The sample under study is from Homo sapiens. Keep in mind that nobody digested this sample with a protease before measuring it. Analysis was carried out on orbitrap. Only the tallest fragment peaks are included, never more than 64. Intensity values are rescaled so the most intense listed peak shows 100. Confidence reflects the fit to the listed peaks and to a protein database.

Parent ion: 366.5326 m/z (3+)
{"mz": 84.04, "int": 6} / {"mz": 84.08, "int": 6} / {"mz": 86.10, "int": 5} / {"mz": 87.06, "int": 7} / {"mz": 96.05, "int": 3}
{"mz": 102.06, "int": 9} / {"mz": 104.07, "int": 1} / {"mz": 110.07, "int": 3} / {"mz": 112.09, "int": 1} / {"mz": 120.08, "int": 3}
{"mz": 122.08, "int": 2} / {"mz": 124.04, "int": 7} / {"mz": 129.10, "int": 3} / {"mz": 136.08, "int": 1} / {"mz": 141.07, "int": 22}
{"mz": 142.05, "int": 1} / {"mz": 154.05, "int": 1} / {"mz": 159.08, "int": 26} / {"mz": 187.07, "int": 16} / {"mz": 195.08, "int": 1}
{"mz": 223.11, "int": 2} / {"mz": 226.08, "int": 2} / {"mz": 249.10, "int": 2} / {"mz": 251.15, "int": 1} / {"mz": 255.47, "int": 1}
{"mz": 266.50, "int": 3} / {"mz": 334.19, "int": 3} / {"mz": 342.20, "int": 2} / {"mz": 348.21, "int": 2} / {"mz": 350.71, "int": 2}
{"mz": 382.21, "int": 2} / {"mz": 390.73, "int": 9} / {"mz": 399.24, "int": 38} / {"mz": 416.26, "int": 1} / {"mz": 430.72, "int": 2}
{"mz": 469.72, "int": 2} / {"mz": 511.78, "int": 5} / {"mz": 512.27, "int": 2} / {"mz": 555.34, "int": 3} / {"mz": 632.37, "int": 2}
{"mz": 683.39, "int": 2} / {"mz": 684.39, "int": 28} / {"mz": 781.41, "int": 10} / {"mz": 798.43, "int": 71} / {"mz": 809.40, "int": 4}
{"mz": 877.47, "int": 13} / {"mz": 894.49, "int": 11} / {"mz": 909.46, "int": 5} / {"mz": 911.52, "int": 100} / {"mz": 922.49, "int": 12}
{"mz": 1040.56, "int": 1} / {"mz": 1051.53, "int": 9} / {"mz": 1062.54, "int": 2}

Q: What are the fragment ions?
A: 416.26 y3 +QRI, 350.71 y5^2 +QR, 399.24 y6^2 +P, 266.50 y6^3, 911.52 y7 +N, 1040.56 y8 +E, 187.07 b2 +GE, 555.34 y4-NH3, 683.39 y5-NH3, 342.20 y5-NH3^2, 390.73 y6-NH3^2, 894.49 y7-NH3, 511.78 y8-H2O^2, 512.27 y8-NH3^2, 159.08 a2, 86.10 immonium L/I, 87.06 immonium N, 102.06 immonium E, 112.09 immonium R-NH3

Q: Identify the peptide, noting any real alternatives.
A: GENPQRQRI
How sure: high